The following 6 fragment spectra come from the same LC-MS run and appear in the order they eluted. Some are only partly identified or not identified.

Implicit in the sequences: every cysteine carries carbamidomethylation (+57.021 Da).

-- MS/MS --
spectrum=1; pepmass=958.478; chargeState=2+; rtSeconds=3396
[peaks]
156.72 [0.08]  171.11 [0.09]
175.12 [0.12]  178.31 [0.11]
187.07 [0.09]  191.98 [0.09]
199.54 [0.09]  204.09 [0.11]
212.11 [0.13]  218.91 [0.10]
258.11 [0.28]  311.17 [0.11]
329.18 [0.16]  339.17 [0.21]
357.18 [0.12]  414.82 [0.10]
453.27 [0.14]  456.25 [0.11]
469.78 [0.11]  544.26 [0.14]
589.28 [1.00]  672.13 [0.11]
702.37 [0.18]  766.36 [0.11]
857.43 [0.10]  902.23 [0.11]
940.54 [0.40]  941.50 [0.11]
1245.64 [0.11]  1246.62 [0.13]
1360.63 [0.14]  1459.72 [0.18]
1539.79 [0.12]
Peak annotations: 589.28 y5; 702.37 y6 +I; 1245.64 y11; 1360.63 y12 +D; 1459.72 y13 +V; 187.07 b2 +EG; 258.11 b3 +A; 357.18 b4 +V; 456.25 b5 +V; 339.17 b4-18; 329.18 a4; 171.11 int. AV
Proposed peptide: EGAVVVDCGINVIPDETK selected as M+1
P(correct): 0.90

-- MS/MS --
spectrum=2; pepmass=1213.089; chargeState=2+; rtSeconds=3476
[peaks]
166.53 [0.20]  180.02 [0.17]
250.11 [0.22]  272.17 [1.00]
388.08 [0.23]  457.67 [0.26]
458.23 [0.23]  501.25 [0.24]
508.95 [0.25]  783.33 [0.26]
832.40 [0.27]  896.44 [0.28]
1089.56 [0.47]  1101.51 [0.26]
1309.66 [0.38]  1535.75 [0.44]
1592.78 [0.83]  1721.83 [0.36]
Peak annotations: 272.17 y2 +PR; 1089.56 y10; 1309.66 y12 +GY; 1535.75 y14 +PE; 1592.78 y15 +G; 832.40 b9; 501.25 b6-18
Proposed peptide: GFATAAGQQGPEGYAGYNAELVPR selected as M+1
P(correct): 0.60

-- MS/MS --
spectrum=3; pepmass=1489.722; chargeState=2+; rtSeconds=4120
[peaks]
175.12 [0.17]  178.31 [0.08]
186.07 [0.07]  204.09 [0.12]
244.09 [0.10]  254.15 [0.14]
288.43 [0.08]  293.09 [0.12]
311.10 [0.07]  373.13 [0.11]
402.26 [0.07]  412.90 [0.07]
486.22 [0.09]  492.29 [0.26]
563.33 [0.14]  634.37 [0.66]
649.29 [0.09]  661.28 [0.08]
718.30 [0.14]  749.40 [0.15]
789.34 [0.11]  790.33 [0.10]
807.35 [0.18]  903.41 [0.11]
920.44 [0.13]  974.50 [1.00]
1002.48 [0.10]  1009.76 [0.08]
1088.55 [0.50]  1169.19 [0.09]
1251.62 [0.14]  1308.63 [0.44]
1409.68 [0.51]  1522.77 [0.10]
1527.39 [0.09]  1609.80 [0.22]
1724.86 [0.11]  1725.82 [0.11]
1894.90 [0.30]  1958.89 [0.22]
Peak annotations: 175.12 y1 +R; 492.29 y4 +GFI; 563.33 y5 +A; 634.37 y6 +A; 749.40 y7 +D; 974.50 y9 +PQ; 1088.55 y10 +N; 1251.62 y11 +Y; 1308.63 y12 +G; 1409.68 y13 +T; 1522.77 y14 +I; 807.35 b7; 920.44 b8 +L; 254.15 b3-18; 661.28 b6-17; 789.34 b7-18; 790.33 b7-17; 903.41 b8-17; 1002.48 b9-17; 244.09 int. NE; 373.13 int. NEE; 486.22 int. NEEL
Proposed peptide: ASLYNEELVSMDTITGYNPQDAAGFIR selected as M+3
P(correct): 0.99

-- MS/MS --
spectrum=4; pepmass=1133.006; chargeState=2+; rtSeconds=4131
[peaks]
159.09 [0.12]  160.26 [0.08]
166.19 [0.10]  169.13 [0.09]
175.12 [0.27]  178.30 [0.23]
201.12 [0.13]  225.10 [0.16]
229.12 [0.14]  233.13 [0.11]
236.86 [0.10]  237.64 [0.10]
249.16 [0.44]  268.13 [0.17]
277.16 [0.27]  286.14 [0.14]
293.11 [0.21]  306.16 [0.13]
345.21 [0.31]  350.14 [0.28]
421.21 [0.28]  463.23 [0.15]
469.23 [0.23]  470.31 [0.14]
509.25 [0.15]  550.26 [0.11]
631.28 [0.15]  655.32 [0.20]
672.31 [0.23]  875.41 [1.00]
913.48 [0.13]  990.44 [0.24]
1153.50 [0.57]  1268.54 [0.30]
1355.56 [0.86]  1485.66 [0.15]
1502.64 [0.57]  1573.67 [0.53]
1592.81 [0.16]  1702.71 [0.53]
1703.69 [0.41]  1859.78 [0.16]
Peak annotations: 175.12 y1 +R; 306.16 y2 +M; 469.23 y3 +Y; 655.32 y5 +SV; 875.41 y7 +GY; 990.44 y8 +D; 1153.50 y9 +Y; 1268.54 y10 +D; 1355.56 y11 +S; 1502.64 y12 +F; 1573.67 y13 +A; 1702.71 y14 +E; 277.16 b2 +IY; 463.23 b4 +EG; 249.16 a2; 201.12 int. VE-28; 229.12 int. VE; 268.13 int. EGV-18; 286.14 int. EGV; 293.11 int. YE; 350.14 int. YEG
Proposed peptide: IYEGVEAFSDYDGYSVYMR selected as M+1
P(correct): 0.99

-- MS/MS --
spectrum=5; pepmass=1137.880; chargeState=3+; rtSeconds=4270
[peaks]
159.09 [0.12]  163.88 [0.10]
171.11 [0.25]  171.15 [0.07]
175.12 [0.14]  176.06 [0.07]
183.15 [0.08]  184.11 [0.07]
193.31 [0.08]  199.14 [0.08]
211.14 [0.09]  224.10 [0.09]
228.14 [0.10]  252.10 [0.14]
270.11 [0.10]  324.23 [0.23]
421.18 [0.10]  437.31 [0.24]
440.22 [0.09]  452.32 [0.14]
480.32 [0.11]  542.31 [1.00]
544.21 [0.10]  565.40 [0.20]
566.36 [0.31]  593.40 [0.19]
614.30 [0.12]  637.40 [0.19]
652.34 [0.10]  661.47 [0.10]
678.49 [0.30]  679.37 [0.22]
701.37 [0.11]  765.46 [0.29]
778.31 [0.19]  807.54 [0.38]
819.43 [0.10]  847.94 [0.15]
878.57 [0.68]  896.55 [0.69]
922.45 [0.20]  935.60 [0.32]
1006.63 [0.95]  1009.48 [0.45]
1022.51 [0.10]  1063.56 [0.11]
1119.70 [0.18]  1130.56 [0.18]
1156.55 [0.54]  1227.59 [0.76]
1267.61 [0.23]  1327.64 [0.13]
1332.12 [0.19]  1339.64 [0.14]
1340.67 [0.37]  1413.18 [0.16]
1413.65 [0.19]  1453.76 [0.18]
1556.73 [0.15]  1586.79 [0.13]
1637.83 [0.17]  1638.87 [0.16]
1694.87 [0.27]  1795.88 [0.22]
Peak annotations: 175.12 y1 +R; 542.31 y6; 679.37 y7 +H; 922.45 y9 +NE; 1009.48 y10 +S; 1156.55 y11 +F; 1227.59 y12 +A; 614.30 y12^2+; 1340.67 y13 +I; 1453.76 y14 +L; 1637.83 y16 +PS; 819.43 y16^2+; 1694.87 y17 +G; 847.94 y17^2+; 1795.88 y18 +T; 1022.51 y20^2+ +TF; 1130.56 y22^2+ +TD; 1413.18 y26^2+; 171.11 b2 +AV; 440.22 b5-18
Proposed peptide: AVEGTQYECLTDTFTGPSLIAFSNEHPGAAAR selected as M+1
P(correct): 0.90
Not ruled out: AVEGTQ[Deamidated]YECLTDTFTGPSLIAFSNEHPGAAAR (prob. 0.10)
A deamidated peptide is hard to tell from a heavier isotope of the unmodified one.

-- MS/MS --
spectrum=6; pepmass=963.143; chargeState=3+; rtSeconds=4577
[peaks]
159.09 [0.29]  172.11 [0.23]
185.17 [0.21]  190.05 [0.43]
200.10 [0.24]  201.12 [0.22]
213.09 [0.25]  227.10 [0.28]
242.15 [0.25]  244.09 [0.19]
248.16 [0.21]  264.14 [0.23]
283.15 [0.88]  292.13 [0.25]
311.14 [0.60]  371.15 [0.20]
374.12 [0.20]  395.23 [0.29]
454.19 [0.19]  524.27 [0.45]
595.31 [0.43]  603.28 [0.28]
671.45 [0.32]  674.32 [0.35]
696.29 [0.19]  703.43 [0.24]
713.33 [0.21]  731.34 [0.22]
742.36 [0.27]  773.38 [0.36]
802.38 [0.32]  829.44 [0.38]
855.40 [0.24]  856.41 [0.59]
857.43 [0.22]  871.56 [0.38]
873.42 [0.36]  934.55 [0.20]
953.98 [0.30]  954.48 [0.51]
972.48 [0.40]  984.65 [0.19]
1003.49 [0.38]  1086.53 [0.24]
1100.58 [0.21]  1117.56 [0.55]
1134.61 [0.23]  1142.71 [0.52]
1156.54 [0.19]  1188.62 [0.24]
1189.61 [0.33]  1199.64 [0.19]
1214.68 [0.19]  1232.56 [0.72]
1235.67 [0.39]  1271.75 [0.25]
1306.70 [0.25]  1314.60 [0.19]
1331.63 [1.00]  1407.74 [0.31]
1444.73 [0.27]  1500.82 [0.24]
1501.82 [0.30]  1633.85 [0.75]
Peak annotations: 248.16 y2 +TK; 395.23 y3 +F; 524.27 y4 +E; 595.31 y5 +A; 742.36 y6 +F; 856.41 y7 +N; 1003.49 y8 +F; 1232.56 y10 +DN; 1331.63 y11 +V; 1444.73 y12 +I; 200.10 b2 +QA; 731.34 b7; 802.38 b8 +A; 873.42 b9 +A; 972.48 b10 +V; 1314.60 y11-17; 713.33 b7-18; 855.40 b9-18; 954.48 b10-18; 172.11 a2; 242.15 int. AAV; 603.28 int. PDFTAA
Proposed peptide: QAPDFTAAAVLGNGEIVDNFNFAEFTK selected as M+1
P(correct): 0.70
Not ruled out: QAPDFTAAAVLGN[Deamidated]GEIVDNFNFAEFTK (prob. 0.25)
A deamidated peptide is hard to tell from a heavier isotope of the unmodified one.

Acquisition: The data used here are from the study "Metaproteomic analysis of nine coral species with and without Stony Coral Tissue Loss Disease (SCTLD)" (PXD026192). Sample details: organism: Diploria labyrinthiformis; material: coral nubbin (tissue with skeleton). The proteins were cleaved with trypsin. The peptides were measured on Orbitrap Fusion Lumos.